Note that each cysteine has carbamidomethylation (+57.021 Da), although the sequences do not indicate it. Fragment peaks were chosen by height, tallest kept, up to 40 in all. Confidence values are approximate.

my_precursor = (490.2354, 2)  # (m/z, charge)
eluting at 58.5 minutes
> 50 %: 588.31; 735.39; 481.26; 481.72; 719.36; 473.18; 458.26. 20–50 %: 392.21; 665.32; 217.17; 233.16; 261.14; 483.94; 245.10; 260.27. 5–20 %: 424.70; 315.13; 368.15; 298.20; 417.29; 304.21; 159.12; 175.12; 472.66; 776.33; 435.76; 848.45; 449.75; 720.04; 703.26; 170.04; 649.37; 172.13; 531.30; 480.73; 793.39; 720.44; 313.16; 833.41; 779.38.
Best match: MLM[+15.9949]GNLER
How sure: secure
Modified residues: oxidation on M3 | Formula: C39H70N12O13S2 | Precursor mass error: -6.6 ppm | Explained intensity: 44% | Bond coverage: 7 of 7 | Source protein: GST N-terminal domain-containing protein (AB1Y20_001968, A0AB34J7R3) | Position in protein: 125-132 | Species: Prymnesium parvum | Neutral mass: 978.456 Da
Matched peaks: y1+ = 175.12; a2+ = 217.17; b2+ = 245.10; y2+ = 304.21; y6++ = 368.15; b3+ = 392.21; y3+ = 417.29; y7++ = 424.70; parent-H2O++ = 481.26; y4+ = 531.30; y5+ = 588.31; y6+ = 735.39; y7+ = 848.45

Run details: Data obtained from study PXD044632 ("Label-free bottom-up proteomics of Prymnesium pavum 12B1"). Sample: Prymnesium parvum. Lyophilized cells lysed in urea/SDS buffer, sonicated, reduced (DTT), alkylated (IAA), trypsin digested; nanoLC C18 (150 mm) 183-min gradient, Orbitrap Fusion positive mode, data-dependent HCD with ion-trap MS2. Experimental condition: strain: 12B1; material: lyophilized cell pellet; extract: tryptic peptides (urea/SDS lysate). Protease: trypsin. Note that the data were acquired on Orbitrap Fusion with CID fragmentation. Fragment tolerance: 0.5 m/z.